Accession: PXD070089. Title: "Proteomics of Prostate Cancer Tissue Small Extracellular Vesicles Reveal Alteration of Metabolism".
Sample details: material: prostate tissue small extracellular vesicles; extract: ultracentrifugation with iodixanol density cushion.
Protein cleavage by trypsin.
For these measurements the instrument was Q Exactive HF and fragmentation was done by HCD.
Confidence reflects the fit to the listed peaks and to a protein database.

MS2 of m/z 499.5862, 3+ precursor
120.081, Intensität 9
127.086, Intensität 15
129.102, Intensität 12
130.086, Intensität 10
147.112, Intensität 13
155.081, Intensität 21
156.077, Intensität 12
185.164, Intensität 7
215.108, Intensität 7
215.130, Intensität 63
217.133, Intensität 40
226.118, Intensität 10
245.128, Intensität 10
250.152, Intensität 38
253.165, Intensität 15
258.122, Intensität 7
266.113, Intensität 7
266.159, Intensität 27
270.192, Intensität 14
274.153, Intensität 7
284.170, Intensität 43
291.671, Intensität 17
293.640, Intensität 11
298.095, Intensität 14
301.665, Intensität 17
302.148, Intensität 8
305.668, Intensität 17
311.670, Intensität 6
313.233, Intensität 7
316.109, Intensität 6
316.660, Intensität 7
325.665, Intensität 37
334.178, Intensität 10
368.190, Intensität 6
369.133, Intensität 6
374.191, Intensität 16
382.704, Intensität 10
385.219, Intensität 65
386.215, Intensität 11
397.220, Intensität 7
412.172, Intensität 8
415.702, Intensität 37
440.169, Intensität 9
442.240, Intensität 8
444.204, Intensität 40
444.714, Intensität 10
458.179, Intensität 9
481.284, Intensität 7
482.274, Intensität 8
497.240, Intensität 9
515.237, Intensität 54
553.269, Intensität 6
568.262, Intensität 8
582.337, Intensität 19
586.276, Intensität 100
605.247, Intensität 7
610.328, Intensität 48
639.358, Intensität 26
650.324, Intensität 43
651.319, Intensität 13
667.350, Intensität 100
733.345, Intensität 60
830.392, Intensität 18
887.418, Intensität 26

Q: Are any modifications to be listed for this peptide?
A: Yes. On the peptide: carbamidomethylation on C11.

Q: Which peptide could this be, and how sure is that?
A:
  IRDPQGPFAAC[Carbamidomethyl]HK (99%)

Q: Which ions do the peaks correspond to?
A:
- 147.112: y1
- 284.170: y2
- 444.204: y3
- 515.237: y4
- 258.122: y4(2+)
- 586.276: y5
- 293.640: y5(2+)
- 733.345: y6
- 830.392: y7
- 415.702: y7(2+)
- 887.418: y8
- 270.192: b2
- 385.219: b3
- 482.274: b4
- 610.328: b5
- 305.668: b5(2+)
- 667.350: b6
- 334.178: b6(2+)
- 382.704: b7(2+)
- 129.102: y1-18
- 130.086: y1-17
- 266.159: y2-18
- 253.165: b2-17
- 127.086: b2-17(2+)
- 368.190: b3-17
- 650.324: b6-17
- 325.665: b6-17(2+)
- 374.191: b7-17(2+)
- 582.337: a5
- 639.358: a6
- 155.081: GP internal
- 217.133: PF-28 internal
- 226.118: PQ internal
- 245.128: PF internal
- 298.095: C[Carbamidomethyl]H internal
- 302.148: GPF internal
- 369.133: AC[Carbamidomethyl]H internal
- 440.169: AAC[Carbamidomethyl]H internal
- 120.081: immonium F